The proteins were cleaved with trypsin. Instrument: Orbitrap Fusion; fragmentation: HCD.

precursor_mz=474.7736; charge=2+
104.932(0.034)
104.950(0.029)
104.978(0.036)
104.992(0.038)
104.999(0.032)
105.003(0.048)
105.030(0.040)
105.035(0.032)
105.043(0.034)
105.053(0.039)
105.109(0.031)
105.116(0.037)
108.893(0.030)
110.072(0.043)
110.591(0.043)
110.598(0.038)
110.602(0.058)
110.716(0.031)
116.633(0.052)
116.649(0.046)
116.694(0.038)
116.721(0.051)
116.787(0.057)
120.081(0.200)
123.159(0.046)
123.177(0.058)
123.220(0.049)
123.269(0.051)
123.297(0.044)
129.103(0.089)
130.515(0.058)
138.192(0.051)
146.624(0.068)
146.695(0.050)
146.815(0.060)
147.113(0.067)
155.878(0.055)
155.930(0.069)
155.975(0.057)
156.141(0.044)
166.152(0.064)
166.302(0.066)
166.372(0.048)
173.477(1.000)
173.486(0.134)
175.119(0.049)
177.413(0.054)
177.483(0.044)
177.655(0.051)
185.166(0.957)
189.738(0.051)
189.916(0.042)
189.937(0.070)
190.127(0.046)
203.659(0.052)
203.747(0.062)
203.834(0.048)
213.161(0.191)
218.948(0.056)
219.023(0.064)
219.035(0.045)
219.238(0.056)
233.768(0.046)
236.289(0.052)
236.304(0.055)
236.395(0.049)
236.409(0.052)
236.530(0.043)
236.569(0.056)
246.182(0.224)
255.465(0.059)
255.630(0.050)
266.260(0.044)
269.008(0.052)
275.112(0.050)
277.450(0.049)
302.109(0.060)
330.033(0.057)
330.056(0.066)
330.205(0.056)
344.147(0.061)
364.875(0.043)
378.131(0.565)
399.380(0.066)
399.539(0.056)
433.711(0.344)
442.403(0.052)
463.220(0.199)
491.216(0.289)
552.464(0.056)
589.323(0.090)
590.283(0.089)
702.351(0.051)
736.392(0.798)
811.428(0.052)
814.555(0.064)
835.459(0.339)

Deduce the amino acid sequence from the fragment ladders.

The precursor, m/z 474.7736 with charge state 2+, has neutral mass 947.533 Da.

y ladder, read from the C-terminal end, beginning with water plus a proton (19.018):
y1 147.113: +128.095 = K
y2 246.182: +99.069 = V
y ion 589.323: +343.141 = a gap, not read here
y ion 736.392: +147.069 = F
y ion 835.459: +99.067 = V
Last y ion to whole peptide (MH+): 113.08 = L/I

b series read N-terminus first; origin at a proton (1.007):
b2 213.161: +212.154 = perhaps L/I + V (order unknown)
b ion 590.283: +377.122 = a gap, not read here
Gap from the last b ion to MH+ - H2O: 340.25 = a gap, not read here

From b 590.283, y 589.323 and the neutral mass: 230.06 = tentatively D + D
From b 590.283, y 246.182 and the neutral mass: 113.08 = L/I

These singly charged ions give only part of the sequence: LVF[gap 230.06]LVK. L = Leu or Ile.

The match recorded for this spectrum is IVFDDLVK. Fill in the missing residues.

- DD: calculated 230.054, observed 230.06
Total: 947.533 Da calculated, 947.533 Da from the precursor.

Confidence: 0.99
Peak assignments: a2 (185.17), y6 (736.39), internal FDD (378.13), y7 (835.46), internal FDDL (491.22), y2 (246.18), Imm-F (120.08), b2 (213.16), y5 (589.32), y1-18 (129.10), b5 (590.28), y1 (147.11), internal DDL (344.15)